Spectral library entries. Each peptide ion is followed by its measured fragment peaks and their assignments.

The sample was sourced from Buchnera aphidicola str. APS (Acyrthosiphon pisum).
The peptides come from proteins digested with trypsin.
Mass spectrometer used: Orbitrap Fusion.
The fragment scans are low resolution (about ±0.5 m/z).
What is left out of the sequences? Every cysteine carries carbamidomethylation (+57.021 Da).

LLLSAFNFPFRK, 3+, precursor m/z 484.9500
120.1 [57] <imm. F>
121.2 [6]
123.2 [7]
131.2 [12]
143.1 [9]
159.0 [8]
169.1 [6]
173.0 [10]
175.2 [7]
183.1 [22]
191.1 [15]
199.2 [100] <a2>
200.2 [8]
201.1 [15]
217.2 [7]
219.2 [7]
227.1 [32] <b2>
228.1 [7]
234.1 [9]
245.1 [9]
254.2 [16]
261.0 [6]
262.2 [17]
263.2 [6]
267.2 [6]
295.2 [6]
298.2 [7]
306.2 [9]
313.0 [9]
333.2 [8]
401.2 [6]
402.2 [7]
405.1 [7] <y6^2>
419.2 [21]
420.3 [9]
449.3 [7]
450.3 [6]
467.2 [14]
469.7 [7]
478.4 [12] <y7^2>
513.8 [14] <y8^2>
530.4 [9] <y4-NH3>
531.4 [9]
547.4 [61] <y4>
548.4 [27] <y4 isotope>
549.3 [8]
557.4 [20] <y9^2>
566.3 [6]
614.0 [17] <y10^2>
680.4 [10]
694.4 [29] <y5>
695.3 [14] <y5 isotope>
791.4 [8]
792.6 [7]
808.5 [43] <y6>
809.5 [25] <y6 isotope>
827.5 [6]
955.6 [27] <y7>
956.6 [11] <y7 isotope>
985.7 [7] <b9-H2O>
1026.6 [12] <y8>
1027.6 [9] <y8 isotope>
1113.7 [24] <y9>
1114.7 [17] <y9 isotope>
ID confidence: secure, 99%

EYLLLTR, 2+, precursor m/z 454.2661
120.2 [34]
129.1 [39]
130.1 [26]
136.2 [96] <imm. Y>
137.0 [10]
147.1 [28]
158.1 [12] <y1-NH3>
159.0 [9]
166.0 [10]
169.1 [10]
173.1 [8]
175.2 [38] <y1>
183.1 [37]
186.2 [9]
187.2 [9]
197.1 [9]
199.2 [46]
201.1 [11]
211.2 [8]
215.1 [15]
227.2 [22]
228.1 [10]
229.0 [9]
233.2 [9]
235.1 [31]
241.1 [10]
244.2 [20]
246.1 [13]
247.1 [31]
249.1 [34]
259.0 [19]
260.3 [9]
265.1 [58] <a2>
266.1 [10]
275.1 [12] <b2-H2O>
276.2 [34] <y2>
277.1 [9]
293.2 [11] <b2>
298.1 [9]
327.1 [11]
332.2 [9]
354.1 [10]
366.2 [13]
371.2 [11]
372.3 [15] <y3-NH3>
373.2 [10]
388.4 [38]
389.3 [100] <y3>
390.3 [21] <y3 isotope>
436.2 [21]
437.4 [22]
502.4 [100] <y4>
503.3 [14] <y4 isotope>
529.3 [13]
530.4 [13]
531.3 [9]
566.4 [9]
615.5 [57] <y5>
616.4 [28] <y5 isotope>
628.4 [12]
629.4 [9]
680.3 [8]
873.5 [21]
874.6 [10]
ID confidence: secure, 99%

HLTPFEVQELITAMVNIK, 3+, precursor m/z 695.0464
123.2 [39]
127.1 [20]
147.1 [29] <y1>
169.1 [21]
177.1 [19]
183.1 [19]
193.1 [20]
197.2 [30]
199.3 [19]
201.2 [19]
209.1 [28]
211.1 [19]
228.1 [21]
245.2 [20]
251.1 [45] <b2>
258.1 [46]
290.1 [19]
295.3 [26]
310.4 [22]
311.2 [23]
322.2 [20]
323.1 [23]
325.2 [33]
337.2 [24]
341.3 [30]
345.1 [19]
352.2 [38] <b3>
355.2 [20]
357.2 [25]
363.2 [27] <b6^2>
369.1 [19]
374.3 [46] <y3>
375.1 [27]
381.2 [24]
395.2 [21]
409.1 [30]
410.9 [21]
412.6 [45] <b7^2>
473.4 [45] <y4>
477.3 [24]
541.3 [49] <b9^2>
596.4 [27] <b5>
604.4 [37] <y5>
605.4 [22]
658.4 [22]
659.4 [22]
675.4 [53] <y6>
676.5 [35]
677.5 [25]
725.4 [83] <b6>
726.4 [27] <b6 isotope>
776.5 [100] <y7>
806.5 [23]
816.4 [19]
824.5 [61] <b7>
825.5 [24] <b7 isotope>
889.6 [72] <y8>
890.6 [21] <y8 isotope>
952.6 [38] <b8>
1002.7 [25] <y9>
1081.6 [80] <b9>
1082.7 [31] <b9 isotope>
1131.7 [22] <y10>
1194.7 [21] <b10>
ID confidence: secure, 99%

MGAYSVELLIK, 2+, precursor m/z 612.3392
120.1 [100]
121.1 [20]
129.1 [44] <y1-H2O>
130.1 [29]
136.1 [57] <imm. Y>
143.0 [13]
147.1 [37] <y1>
157.1 [23]
159.1 [23]
175.2 [22]
185.1 [16]
189.1 [55] <b2>
199.2 [18]
200.2 [19]
201.2 [16]
215.2 [17]
217.1 [13]
223.2 [17]
233.2 [19]
235.1 [17]
244.2 [13]
245.1 [14]
249.1 [17]
251.2 [12]
260.1 [62] <b3 or y2>
261.0 [21]
262.1 [12]
311.2 [14]
332.2 [13]
339.5 [14]
342.3 [15]
355.2 [13] <y3-H2O>
373.3 [17] <y3>
415.2 [13]
429.2 [25]
475.2 [16]
486.3 [15] <y4>
496.5 [20]
556.4 [14]
574.2 [13]
588.7 [17]
591.5 [14]
594.3 [22]
603.6 [15] <p-H2O^2>
609.4 [16] <b6>
615.5 [18] <y5>
632.3 [13]
662.4 [12]
680.7 [14]
689.6 [13]
697.5 [22] <y6-NH3>
701.5 [13]
714.5 [21] <y6>
720.4 [21] <b7-H2O>
739.9 [13]
761.6 [13]
767.4 [22]
768.5 [21]
772.5 [14]
801.6 [51] <y7>
803.5 [14]
908.5 [28]
964.6 [32] <y8>
1092.8 [33] <y10>
ID confidence: secure, 99%

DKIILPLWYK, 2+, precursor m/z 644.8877
120.1 [45]
129.1 [100] <y1-H2O>
130.0 [26]
136.1 [25] <imm. Y>
147.0 [43] <y1>
157.0 [16]
159.0 [30] <imm. W>
169.1 [38]
173.1 [19]
175.2 [23]
183.2 [36]
185.1 [31]
197.2 [17]
199.2 [40]
201.1 [27]
209.2 [24]
211.2 [25]
215.2 [23]
217.1 [32]
226.1 [59] <b2-H2O>
227.2 [44]
235.2 [15]
244.1 [65] <b2>
246.2 [20]
270.3 [20]
298.1 [21]
299.4 [16]
310.1 [25] <y2>
329.2 [16] <a3>
339.2 [28] <b3-H2O>
340.3 [16]
341.2 [17]
357.2 [70] <b3>
383.1 [25]
384.4 [15]
397.3 [50] <b7^2>
402.1 [17]
409.5 [17]
442.2 [23] <a4>
470.3 [25] <b4>
489.3 [16]
496.3 [51] <y3>
497.3 [15] <y3 isotope>
510.4 [25]
532.5 [23]
536.4 [16]
543.4 [15]
560.4 [20]
611.6 [30]
614.0 [17]
626.5 [18]
627.3 [22]
686.5 [19]
703.8 [16]
706.4 [76] <y5>
707.5 [22] <y5 isotope>
715.5 [16]
771.5 [30]
801.6 [24]
819.5 [67] <y6>
932.7 [66] <y7>
933.6 [24] <y7 isotope>
1045.9 [54]
1046.7 [17]
ID confidence: secure, 99%